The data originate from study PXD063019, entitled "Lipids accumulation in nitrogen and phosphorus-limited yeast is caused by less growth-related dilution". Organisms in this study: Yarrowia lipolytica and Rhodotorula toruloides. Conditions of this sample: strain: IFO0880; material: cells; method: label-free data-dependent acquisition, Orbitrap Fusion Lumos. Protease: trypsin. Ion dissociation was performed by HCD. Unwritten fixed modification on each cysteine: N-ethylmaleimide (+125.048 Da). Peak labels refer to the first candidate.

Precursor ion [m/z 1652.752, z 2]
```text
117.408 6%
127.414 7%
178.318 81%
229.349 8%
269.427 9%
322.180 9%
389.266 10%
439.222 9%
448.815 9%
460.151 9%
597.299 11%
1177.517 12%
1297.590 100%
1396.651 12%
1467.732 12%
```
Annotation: y12 1297.590, y13 1396.651, y14 1467.732, b12 1177.517, y5 597.299, y3 439.222
Possible sequences:
1) DAIDSVAM[Oxidation]ASEASGVASTSAAVPSASETQSAYEK (0.60)
Observed mass: 3303.489 Da